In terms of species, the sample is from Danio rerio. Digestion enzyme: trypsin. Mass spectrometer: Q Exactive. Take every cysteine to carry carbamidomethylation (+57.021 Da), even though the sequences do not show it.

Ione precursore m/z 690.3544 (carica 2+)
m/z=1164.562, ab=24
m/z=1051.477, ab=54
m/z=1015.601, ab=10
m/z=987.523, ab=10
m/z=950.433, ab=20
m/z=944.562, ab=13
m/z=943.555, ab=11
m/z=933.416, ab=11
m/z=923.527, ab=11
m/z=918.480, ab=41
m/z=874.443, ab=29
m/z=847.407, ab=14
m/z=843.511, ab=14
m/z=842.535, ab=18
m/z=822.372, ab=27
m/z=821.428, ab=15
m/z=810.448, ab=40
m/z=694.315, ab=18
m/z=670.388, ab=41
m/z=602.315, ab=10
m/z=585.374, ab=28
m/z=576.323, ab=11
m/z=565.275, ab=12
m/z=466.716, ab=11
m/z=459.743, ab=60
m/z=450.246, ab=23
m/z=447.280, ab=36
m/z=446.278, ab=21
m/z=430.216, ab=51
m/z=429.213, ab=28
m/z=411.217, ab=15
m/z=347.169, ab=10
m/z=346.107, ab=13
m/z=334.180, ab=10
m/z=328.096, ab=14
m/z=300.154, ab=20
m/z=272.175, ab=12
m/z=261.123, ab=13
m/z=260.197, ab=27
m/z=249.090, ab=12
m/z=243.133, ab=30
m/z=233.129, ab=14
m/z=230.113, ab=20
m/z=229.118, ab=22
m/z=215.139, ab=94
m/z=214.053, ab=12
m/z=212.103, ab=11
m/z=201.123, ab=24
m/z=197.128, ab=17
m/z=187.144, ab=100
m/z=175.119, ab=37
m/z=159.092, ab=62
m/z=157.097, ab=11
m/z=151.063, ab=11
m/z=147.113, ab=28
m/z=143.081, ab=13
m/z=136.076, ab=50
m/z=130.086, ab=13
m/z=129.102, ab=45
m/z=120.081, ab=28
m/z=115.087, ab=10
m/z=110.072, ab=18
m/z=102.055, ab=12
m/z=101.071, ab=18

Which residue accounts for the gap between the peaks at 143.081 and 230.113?
Gap 87.032: serine (S), residue mass 87.032.

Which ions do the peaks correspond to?
175.12 is y1, 670.39 is y6, 874.44 is y8, 987.52 is y9, 143.08 is b2, 230.11 is b3, 810.45 is y8-64, 429.21 is y8-17^2, 923.53 is y9-64, 212.10 is b3-18, 115.09 is a2, 102.06 is immonium E, 136.08 is immonium Y

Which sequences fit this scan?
{"AASYLGM(+15.99)PEVVAR": "probable"}
Probable second peptide in the scan: TLLTQQEDFQR [z=2] - 215.14 is b2, 450.25 is y3, 565.28 is y4, 694.32 is y5, 822.37 is y6, 950.43 is y7, 1051.48 is y8, 1164.56 is y9